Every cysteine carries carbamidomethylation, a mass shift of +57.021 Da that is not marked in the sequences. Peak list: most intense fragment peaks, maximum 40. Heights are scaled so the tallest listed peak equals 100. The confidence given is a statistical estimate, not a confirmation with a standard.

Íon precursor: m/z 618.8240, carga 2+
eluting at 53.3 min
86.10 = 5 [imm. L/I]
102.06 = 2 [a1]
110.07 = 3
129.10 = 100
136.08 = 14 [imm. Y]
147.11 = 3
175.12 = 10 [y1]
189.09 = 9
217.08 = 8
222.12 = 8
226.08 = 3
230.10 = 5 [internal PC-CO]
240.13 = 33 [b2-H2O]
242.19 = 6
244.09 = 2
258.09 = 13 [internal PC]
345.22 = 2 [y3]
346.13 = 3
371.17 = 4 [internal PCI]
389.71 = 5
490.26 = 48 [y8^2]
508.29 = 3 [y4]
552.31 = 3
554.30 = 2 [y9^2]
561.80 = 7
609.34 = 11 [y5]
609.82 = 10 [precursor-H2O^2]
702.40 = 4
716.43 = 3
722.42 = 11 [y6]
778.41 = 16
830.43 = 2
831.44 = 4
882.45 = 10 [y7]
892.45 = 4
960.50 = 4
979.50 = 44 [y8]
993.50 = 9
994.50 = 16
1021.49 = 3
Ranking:
  EKPCITYGLR, 99%
Modified residues: only the fixed ones | Formula: C54H89N15O16S | Calculated mass: 1235.6332 Da | Precursor mass error: +0.2 ppm | Backbone bonds with an ion: 8 of 9 | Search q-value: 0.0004 | Protein match: Peptidase M20 dimerisation domain-containing protein (NEMVEDRAFT_v1g183701, A7RZC0) | Organism: Nematostella vectensis | Precursor neutral mass: 1235.633 Da

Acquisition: The sample under study is from Nematostella vectensis. enzyme=trypsin. The peptide ions were fragmented by HCD; the mass spectrometer was Q Exactive.